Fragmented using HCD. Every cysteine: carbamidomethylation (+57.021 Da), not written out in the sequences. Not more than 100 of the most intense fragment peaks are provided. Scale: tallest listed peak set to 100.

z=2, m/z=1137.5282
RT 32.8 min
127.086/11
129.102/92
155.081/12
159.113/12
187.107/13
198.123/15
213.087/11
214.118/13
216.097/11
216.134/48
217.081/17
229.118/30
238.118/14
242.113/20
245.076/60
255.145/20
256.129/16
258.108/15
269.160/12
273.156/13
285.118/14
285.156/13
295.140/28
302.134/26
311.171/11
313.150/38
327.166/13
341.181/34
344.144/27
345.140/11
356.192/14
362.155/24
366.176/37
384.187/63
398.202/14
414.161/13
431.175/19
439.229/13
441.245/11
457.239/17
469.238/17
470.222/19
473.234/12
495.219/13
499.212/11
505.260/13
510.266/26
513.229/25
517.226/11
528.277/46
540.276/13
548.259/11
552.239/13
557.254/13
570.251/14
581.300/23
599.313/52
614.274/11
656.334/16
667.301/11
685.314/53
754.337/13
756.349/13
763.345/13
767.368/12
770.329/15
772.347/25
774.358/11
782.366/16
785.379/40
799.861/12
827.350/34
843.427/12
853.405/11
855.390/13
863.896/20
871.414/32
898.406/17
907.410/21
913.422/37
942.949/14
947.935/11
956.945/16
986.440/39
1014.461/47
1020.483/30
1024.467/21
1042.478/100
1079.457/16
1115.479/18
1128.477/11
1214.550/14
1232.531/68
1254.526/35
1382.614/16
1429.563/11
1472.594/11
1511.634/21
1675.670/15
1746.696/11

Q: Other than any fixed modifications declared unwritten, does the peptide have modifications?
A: None.

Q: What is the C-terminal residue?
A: The residue is valine (V).

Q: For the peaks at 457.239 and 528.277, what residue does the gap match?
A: Spacing 71.038 -> alanine (A), residue mass 71.037.

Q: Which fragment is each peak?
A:
- 362.155: y3
- 548.259: y5
- 763.345: y8
- 1020.483: y10
- 216.134: b2
- 273.156: b3
- 457.239: b5
- 528.277: b6
- 599.313: b7
- 656.334: b8
- 785.379: b9
- 1042.478: b11
- 756.349: b15²⁺
- 799.861: b16²⁺
- 863.896: b18²⁺
- 907.410: b19²⁺
- 956.945: b20²⁺
- 1014.461: b21²⁺
- 229.118: y2-H2O
- 344.144: y3-H2O
- 1214.550: y12-H2O
- 198.123: b2-H2O
- 255.145: b3-H2O
- 256.129: b3-NH3
- 439.229: b5-H2O
- 510.266: b6-H2O
- 581.300: b7-H2O
- 767.368: b9-H2O
- 1024.467: b11-H2O
- 513.229: b11-NH3²⁺
- 855.390: b18-NH3²⁺
- 898.406: b19-H2O²⁺
- 947.935: b20-H2O²⁺
- 216.097: int. SGA
- 242.113: int. GPS
- 258.108: int. AGE
- 302.134: int. SVD
- 313.150: int. GPSA
- 327.166: int. PSAA
- 341.181: int. PDK
- 345.140: int. ESGA
- 384.187: int. PSAAG
- 431.175: int. SVDE
- 470.222: int. EPDK
- 557.254: int. PDKES
- 614.274: int. PDKESG

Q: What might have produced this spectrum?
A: SKGPSAAGEQEPDKESGASVDEV, probability 0.99

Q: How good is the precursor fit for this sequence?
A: The calculated value is m/z 1137.5220, and the resulting error is +5.4 ppm.

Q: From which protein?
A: Methionine aminopeptidase 2 (METAP2, P50579), residues 45 to 67.

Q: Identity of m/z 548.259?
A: m/z 548.259: y5, the last 5 residues (SVDEV), charge 1+.

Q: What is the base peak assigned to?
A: m/z 1042.478 = b11; the first 11 residues (SKGPSAAGEQE), charge 1+.